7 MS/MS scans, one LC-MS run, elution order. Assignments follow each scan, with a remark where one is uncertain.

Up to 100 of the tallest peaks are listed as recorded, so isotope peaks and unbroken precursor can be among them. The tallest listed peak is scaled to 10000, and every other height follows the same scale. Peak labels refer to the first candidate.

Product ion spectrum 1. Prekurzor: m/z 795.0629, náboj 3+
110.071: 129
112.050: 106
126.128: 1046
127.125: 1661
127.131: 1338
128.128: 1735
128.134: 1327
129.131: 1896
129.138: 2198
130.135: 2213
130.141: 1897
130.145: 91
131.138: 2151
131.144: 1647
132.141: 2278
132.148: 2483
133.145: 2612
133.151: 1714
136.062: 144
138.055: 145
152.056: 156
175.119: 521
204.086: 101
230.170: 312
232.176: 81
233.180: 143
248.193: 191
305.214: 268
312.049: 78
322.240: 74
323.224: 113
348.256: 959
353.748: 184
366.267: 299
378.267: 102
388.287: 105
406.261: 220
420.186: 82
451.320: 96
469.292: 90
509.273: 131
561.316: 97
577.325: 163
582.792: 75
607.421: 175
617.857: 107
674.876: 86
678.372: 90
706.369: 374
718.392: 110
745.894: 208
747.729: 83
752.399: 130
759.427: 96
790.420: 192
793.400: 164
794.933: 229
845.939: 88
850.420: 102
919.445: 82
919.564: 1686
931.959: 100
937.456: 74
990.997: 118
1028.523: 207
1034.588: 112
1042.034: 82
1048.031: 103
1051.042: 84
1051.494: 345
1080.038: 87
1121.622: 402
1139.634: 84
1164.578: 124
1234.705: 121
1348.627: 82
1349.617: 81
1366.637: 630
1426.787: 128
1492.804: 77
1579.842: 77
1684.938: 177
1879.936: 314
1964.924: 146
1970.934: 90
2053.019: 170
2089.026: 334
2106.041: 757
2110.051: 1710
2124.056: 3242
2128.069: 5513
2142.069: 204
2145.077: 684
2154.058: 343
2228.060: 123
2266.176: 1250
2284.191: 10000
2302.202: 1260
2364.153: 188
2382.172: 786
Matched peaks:
mz,ion
175.119,y1+
607.421,y2+
353.748,y3++
509.273,y6++
406.261,b1+
577.325,b3+
706.369,b4+
793.400,b5+
850.420,b6+
937.456,b7+
1051.494,b8+
1164.578,b9+
1366.637,b11+
919.564,y6-H3PO4+
1034.588,y7-H3PO4+
1121.622,y8-H3PO4+
561.316,y8-H3PO4++
1234.705,y9-H3PO4+
617.857,y9-H3PO4++
674.876,y10-H3PO4++
718.392,y11-H3PO4++
1492.804,y12-H3PO4+
1579.842,y13-H3PO4+
790.420,y13-H3PO4++
1879.936,y16-H3PO4+
919.445,b7-H2O+
1348.627,b11-H2O+
378.267,a1+
678.372,a4+
305.214,intact tag
126.128,reporter ion
127.125,reporter ion
127.131,reporter ion
128.128,reporter ion
128.134,reporter ion
129.131,reporter ion
129.138,reporter ion
130.135,reporter ion
130.141,reporter ion
130.145,reporter ion
131.138,reporter ion
131.144,reporter ion
132.141,reporter ion
132.148,reporter ion
133.145,reporter ion
133.151,reporter ion
Peptide call: (+304.21)-TGNESGSNLSDSGS(+79.97)VK(+304.21)R
Certainty: favoured, 65%
Lower-ranked matches: (+304.21)-TGNESGSNLSDS(+79.97)GSVK(+304.21)R (outside chance, 35%)

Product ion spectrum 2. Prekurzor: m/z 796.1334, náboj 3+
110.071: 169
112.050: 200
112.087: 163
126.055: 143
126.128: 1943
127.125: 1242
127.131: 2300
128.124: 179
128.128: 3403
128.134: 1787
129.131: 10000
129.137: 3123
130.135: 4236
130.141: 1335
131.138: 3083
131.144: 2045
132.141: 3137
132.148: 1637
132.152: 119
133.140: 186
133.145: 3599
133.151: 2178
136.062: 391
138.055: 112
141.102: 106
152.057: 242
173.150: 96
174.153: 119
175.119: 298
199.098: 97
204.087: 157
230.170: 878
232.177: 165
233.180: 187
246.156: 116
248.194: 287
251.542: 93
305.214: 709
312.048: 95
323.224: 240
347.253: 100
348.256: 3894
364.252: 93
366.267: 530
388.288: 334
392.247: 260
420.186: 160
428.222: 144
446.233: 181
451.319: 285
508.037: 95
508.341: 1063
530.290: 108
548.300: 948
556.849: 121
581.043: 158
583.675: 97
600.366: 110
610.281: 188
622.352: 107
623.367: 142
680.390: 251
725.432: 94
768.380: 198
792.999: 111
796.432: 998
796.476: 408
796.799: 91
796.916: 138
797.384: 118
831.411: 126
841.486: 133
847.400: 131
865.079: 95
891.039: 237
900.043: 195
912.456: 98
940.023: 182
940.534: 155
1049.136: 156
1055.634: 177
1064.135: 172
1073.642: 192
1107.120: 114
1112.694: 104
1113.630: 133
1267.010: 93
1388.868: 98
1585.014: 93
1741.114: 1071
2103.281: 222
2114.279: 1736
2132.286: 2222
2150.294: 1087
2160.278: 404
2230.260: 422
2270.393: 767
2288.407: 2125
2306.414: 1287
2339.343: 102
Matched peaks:
mz,ion
451.319,y1+
508.341,y2+
623.367,y3+
680.390,y4+
1112.694,y5+
556.849,y5++
1741.114,y8+
581.043,y8+++
392.247,b1+
940.023,b9++
548.300,b3-H3PO4+
891.039,b9-H3PO4++
364.252,a1+
305.214,intact tag
126.128,reporter ion
127.125,reporter ion
127.131,reporter ion
128.124,reporter ion
128.128,reporter ion
128.134,reporter ion
129.131,reporter ion
129.137,reporter ion
130.135,reporter ion
130.141,reporter ion
131.138,reporter ion
131.144,reporter ion
132.141,reporter ion
132.148,reporter ion
132.152,reporter ion
133.140,reporter ion
133.145,reporter ion
133.151,reporter ion
Peptide call: (+304.21)-SSS(+79.97)PVK(+304.21)K(+304.21)GDGK(+304.21)
Certainty: probable, 85%
Lower-ranked matches: (+304.21)-SS(+79.97)SPVK(+304.21)K(+304.21)GDGK(+304.21) (outside chance, 15%)
Mass error: +0.4 ppm

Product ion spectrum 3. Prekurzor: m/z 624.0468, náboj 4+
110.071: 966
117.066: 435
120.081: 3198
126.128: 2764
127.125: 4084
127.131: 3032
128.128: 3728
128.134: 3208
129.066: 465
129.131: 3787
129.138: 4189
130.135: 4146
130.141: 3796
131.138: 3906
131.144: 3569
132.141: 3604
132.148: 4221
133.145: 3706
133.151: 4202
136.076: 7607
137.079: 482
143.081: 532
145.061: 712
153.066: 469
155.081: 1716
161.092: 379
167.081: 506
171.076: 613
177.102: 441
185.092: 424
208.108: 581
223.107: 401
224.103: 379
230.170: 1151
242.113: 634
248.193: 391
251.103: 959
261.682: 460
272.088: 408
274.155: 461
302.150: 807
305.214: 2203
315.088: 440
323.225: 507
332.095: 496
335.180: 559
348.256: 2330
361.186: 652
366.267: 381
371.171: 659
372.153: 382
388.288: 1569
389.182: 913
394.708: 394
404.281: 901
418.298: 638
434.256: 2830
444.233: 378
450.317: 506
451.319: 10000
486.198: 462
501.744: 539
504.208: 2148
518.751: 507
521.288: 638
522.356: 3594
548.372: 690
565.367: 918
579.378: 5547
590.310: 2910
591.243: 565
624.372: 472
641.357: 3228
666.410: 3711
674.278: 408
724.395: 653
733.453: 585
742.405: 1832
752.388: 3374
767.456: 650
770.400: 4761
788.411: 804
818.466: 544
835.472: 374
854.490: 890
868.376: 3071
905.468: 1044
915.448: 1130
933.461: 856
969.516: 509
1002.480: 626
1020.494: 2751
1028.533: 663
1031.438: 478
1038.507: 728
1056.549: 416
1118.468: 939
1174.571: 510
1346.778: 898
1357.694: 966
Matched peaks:
mz,ion
451.319,y1+
522.356,y2+
261.682,y2++
579.378,y3+
666.410,y4+
767.456,y5+
854.490,y6+
969.516,y7+
1056.549,y8+
1357.694,y11+
434.256,b1+
521.288,b2+
590.310,b3-H3PO4+
788.411,b5-H3PO4+
868.376,b5-H2O+
1031.438,b6-H2O+
1038.507,b7-H3PO4+
1118.468,b7-H2O+
117.066,int. SG-CO
129.066,int. GA
145.061,int. SG
155.081,int. PG
167.081,int. SP-H2O
185.092,int. SP
223.107,int. YS-CO
224.103,int. SPG-H2O
242.113,int. SPG
251.103,int. YS
302.150,int. PGF
389.182,int. SPGF
504.208,int. PGFSD
591.243,int. PGFSDS
120.081,immonium F
136.076,immonium Y
305.214,intact tag
126.128,reporter ion
127.125,reporter ion
127.131,reporter ion
128.128,reporter ion
128.134,reporter ion
129.131,reporter ion
129.138,reporter ion
130.135,reporter ion
130.141,reporter ion
131.138,reporter ion
131.144,reporter ion
132.141,reporter ion
132.148,reporter ion
133.145,reporter ion
133.151,reporter ion
137.079,immonium Y isotope
Peptide call: (+304.21)-ESS(+79.97)PTYSPGFSDSTSGAK(+304.21)
Certainty: secure, 98%
Mass error: -1.0 ppm

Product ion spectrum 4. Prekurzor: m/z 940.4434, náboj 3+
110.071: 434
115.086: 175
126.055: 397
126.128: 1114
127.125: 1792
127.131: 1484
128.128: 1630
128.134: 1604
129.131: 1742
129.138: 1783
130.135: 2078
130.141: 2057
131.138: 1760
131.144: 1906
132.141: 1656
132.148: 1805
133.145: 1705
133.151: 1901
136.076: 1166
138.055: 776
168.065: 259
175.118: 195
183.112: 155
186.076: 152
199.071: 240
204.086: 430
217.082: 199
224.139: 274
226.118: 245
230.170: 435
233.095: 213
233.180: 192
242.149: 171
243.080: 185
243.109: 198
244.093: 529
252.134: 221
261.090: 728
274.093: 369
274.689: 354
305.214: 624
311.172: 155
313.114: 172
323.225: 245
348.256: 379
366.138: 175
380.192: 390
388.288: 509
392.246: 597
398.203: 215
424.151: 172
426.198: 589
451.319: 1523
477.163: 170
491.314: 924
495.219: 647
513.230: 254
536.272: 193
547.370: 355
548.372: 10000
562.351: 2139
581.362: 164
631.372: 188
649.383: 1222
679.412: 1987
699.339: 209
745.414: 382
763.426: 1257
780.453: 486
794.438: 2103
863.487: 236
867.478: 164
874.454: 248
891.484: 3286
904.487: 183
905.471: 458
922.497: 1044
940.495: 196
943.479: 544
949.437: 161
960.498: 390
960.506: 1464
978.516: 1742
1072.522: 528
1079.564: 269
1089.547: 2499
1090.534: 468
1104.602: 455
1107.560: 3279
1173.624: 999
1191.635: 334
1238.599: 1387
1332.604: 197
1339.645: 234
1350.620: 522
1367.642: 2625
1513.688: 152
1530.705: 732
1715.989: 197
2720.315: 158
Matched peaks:
mz,ion
451.319,y1+
548.372,y2+
274.689,y2++
679.412,y3+
794.438,y4+
922.497,y5+
392.246,b1+
491.314,b2+
562.351,b3+
649.383,b4+
763.426,b5+
891.484,b6+
978.516,b7+
1107.560,b8+
1238.599,b9+
1367.642,b10+
1530.705,b11+
904.487,y5-H2O+
905.471,y5-NH3+
1104.602,y7-H3PO4+
1191.635,y8-H3PO4+
631.372,b4-H2O+
745.414,b5-H2O+
874.454,b6-NH3+
960.506,b7-H2O+
1089.547,b8-H2O+
1090.534,b8-NH3+
1350.620,b10-NH3+
1513.688,b11-NH3+
863.487,a6+
1079.564,a8+
1339.645,a10+
199.071,int. SE-H2O
217.082,int. SE
233.095,int. EM-CO
242.149,int. LQ
243.080,int. EM-H2O
243.109,int. NQ
244.093,int. QD
261.090,int. EM
424.151,int. MEY
477.163,int. SEME
136.076,immonium Y
305.214,intact tag
126.128,reporter ion
127.125,reporter ion
127.131,reporter ion
128.128,reporter ion
128.134,reporter ion
129.131,reporter ion
129.138,reporter ion
130.135,reporter ion
130.141,reporter ion
131.138,reporter ion
131.144,reporter ion
132.141,reporter ion
132.148,reporter ion
133.145,reporter ion
133.151,reporter ion
Peptide call: (+304.21)-SVASNQSEMEYSS(+79.97)LQDMPK(+304.21)
Certainty: probable, 85%
Lower-ranked matches: (+304.21)-SVASNQSEMEYS(+79.97)SLQDMPK(+304.21) (outside chance, 15%)
Mass error: +1.1 ppm

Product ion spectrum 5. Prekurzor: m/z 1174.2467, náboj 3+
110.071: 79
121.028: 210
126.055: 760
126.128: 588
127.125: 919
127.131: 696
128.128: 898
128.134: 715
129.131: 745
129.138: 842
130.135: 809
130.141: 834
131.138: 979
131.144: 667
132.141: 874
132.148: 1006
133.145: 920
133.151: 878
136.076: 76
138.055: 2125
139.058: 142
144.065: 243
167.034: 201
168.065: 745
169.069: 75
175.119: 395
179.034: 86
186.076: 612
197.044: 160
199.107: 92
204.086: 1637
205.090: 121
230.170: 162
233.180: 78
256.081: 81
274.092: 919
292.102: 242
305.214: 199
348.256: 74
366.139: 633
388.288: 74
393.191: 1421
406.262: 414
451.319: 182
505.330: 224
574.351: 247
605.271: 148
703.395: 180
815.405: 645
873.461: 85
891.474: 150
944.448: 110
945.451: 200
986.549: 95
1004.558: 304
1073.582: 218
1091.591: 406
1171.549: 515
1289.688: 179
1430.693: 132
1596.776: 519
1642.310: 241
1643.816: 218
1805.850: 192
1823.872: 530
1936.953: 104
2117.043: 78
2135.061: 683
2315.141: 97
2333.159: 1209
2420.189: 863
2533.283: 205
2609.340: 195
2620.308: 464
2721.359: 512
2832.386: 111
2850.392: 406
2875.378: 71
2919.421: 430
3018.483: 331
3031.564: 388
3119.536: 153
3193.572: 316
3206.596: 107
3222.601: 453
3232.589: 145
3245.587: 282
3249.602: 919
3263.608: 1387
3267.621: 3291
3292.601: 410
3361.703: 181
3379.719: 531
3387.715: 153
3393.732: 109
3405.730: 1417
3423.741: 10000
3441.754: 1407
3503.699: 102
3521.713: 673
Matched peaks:
mz,ion
175.119,y1+
393.191,y3+
605.271,y5+
815.405,y7+
944.448,y8+
1596.776,y14+
406.262,b1+
505.330,b2+
1805.850,y16-NH3+
2117.043,y19-NH3+
2315.141,y21-NH3+
2832.386,y26-NH3+
574.351,b3-H3PO4+
703.395,b4-H3PO4+
891.474,b6-H3PO4+
1004.558,b7-H3PO4+
1091.591,b8-H3PO4+
1171.549,b8-H2O+
1289.688,b10-H3PO4+
2333.159,b19-H2O+
305.214,intact tag
126.128,reporter ion
127.125,reporter ion
127.131,reporter ion
128.128,reporter ion
128.134,reporter ion
129.131,reporter ion
129.138,reporter ion
130.135,reporter ion
130.141,reporter ion
131.138,reporter ion
131.144,reporter ion
132.141,reporter ion
132.148,reporter ion
133.145,reporter ion
133.151,reporter ion
Peptide call: (+304.21)-TVS(+79.97)ETSLSPTPTLPEAAQRPEEPLPDSMR
Certainty: favoured, 65%
Lower-ranked matches: (+304.21)-TVSETS(+79.97)LSPTPTLPEAAQRPEEPLPDSMR (outside chance, 15%); (+304.21)-TVSET(+79.97)SLSPTPTLPEAAQRPEEPLPDSMR (outside chance, 10%); (+304.21)-TVSETSLS(+79.97)PTPTLPEAAQRPEEPLPDSMR (outside chance, 10%)

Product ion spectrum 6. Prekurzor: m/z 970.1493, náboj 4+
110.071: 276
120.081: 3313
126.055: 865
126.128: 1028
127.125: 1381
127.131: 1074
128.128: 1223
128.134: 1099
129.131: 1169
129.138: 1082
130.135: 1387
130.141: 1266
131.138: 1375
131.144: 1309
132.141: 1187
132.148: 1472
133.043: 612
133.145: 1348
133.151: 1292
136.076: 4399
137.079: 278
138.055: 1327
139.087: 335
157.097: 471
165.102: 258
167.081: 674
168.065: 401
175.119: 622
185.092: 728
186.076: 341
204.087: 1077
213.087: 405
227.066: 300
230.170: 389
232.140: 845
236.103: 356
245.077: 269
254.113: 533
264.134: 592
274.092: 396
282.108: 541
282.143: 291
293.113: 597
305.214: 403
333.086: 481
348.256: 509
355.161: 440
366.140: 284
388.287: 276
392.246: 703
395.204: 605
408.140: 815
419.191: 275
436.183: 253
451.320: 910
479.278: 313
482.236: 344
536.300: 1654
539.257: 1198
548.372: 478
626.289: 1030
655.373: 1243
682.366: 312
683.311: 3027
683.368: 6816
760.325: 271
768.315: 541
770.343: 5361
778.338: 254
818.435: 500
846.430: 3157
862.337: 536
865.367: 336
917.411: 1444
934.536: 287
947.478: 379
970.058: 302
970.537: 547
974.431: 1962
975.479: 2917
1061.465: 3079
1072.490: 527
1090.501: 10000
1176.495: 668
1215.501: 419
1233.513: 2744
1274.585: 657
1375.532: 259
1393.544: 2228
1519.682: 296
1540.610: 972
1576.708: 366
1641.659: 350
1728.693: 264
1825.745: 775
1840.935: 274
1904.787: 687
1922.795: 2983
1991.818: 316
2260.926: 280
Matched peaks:
mz,ion
175.119,y1+
232.140,y2+
395.204,y3+
482.236,y4+
539.257,y5+
626.289,y6+
683.311,y7+
770.343,y8+
917.411,y9+
974.431,y10+
1061.465,y11+
1176.495,y12+
1233.513,y13+
1393.544,y14+
1540.610,y15+
1641.659,y16+
1728.693,y17+
1825.745,y18+
1922.795,y19+
392.246,b1+
479.278,b2+
536.300,b3+
683.368,b4+
846.430,b5+
975.479,b6+
1090.501,b7+
1274.585,b9+
1519.682,b12+
1576.708,b13+
1215.501,y13-H2O+
1375.532,y14-H2O+
1904.787,y19-H2O+
1991.818,y20-H3PO4+
2260.926,y23-H3PO4+
1072.490,b7-H2O+
655.373,a4+
818.435,a5+
947.478,a6+
157.097,int. PS-CO
167.081,int. PS-H2O
185.092,int. PS
213.087,int. DP
227.066,int. ED-H2O
245.077,int. ED
264.134,int. PPS-H2O
282.143,int. PPS
293.113,int. YE
333.086,int. C(+57.02)GD
408.140,int. YED
120.081,immonium F
133.043,immonium C(cam)
136.076,immonium Y
305.214,intact tag
126.128,reporter ion
127.125,reporter ion
127.131,reporter ion
128.128,reporter ion
128.134,reporter ion
129.131,reporter ion
129.138,reporter ion
130.135,reporter ion
130.141,reporter ion
131.138,reporter ion
131.144,reporter ion
132.141,reporter ion
132.148,reporter ion
133.145,reporter ion
133.151,reporter ion
137.079,immonium Y isotope
Peptide call: (+304.21)-SSGFYEDPSSTGGPDS(+79.97)PPSTFC(+57.02)GDSGFSGSGSYGR
Certainty: secure, 99%
Mass error: -0.4 ppm

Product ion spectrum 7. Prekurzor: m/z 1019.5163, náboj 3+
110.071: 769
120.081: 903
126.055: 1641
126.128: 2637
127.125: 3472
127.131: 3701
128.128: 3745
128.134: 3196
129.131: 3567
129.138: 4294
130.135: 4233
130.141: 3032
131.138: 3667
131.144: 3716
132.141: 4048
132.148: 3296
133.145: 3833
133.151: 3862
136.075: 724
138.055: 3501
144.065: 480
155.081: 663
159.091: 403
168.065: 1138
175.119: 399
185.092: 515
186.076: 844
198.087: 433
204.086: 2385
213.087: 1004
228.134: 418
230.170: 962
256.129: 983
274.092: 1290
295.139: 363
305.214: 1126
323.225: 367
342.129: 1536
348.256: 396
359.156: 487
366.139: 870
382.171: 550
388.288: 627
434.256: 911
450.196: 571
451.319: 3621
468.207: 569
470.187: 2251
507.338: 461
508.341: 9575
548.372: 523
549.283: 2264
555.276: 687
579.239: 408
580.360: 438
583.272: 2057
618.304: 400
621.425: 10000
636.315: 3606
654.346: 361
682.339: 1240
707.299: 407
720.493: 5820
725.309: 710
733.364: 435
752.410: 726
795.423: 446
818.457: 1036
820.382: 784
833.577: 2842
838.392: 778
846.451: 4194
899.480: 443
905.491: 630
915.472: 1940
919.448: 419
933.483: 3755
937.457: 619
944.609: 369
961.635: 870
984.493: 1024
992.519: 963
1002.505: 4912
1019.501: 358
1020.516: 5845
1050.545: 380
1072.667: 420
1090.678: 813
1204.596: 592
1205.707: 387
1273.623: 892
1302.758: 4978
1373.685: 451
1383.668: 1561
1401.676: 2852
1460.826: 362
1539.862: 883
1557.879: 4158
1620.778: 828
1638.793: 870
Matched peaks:
mz,ion
451.319,y1+
508.341,y2+
621.425,y3+
720.493,y4+
833.577,y5+
961.635,y6+
1090.678,y7+
1205.707,y8+
1302.758,y9+
1460.826,y11+
1557.879,y12+
434.256,b1+
549.283,b2+
636.315,b3+
733.364,b4+
846.451,b5+
933.483,b6+
1204.596,b9+
944.609,y6-NH3+
1072.667,y7-H2O+
1539.862,y12-H2O+
618.304,b3-H2O+
915.472,b6-H2O+
1002.505,b7-H2O+
1273.623,b10-H3PO4+
1401.676,b11-H3PO4+
818.457,a5+
905.491,a6+
155.081,int. PG
185.092,int. SP
213.087,int. PD
256.129,int. PGT
342.129,int. PDE
359.156,int. SSPS
468.207,int. PGTPD
470.187,int. PDEQ
583.272,int. PDEQL
682.339,int. PDEQLV
305.214,intact tag
126.128,reporter ion
127.125,reporter ion
127.131,reporter ion
128.128,reporter ion
128.134,reporter ion
129.131,reporter ion
129.138,reporter ion
130.135,reporter ion
130.141,reporter ion
131.138,reporter ion
131.144,reporter ion
132.141,reporter ion
132.148,reporter ion
133.145,reporter ion
133.151,reporter ion
Peptide call: (+304.21)-EDSPLSSPSS(+79.97)QPGTPDEQLVLGK(+304.21)
Certainty: uncertain, 55%
Lower-ranked matches: (+304.21)-EDSPLSS(+79.97)PSSQPGTPDEQLVLGK(+304.21) (uncertain, 40%)

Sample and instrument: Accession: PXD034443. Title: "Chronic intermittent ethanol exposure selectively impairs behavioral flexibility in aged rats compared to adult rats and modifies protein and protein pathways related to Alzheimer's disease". The sample derives from Rattus norvegicus. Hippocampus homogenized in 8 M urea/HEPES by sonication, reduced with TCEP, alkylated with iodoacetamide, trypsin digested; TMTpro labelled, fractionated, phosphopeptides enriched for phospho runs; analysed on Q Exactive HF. Sample conditions: material: hippocampus; time: aged (70 weeks old at start); extract: phosphopeptide enrichment; tmt mix: ethanol gavage and water gavage rats; fraction: 5. The digesting enzyme was trypsin. Instrument: Q Exactive HF.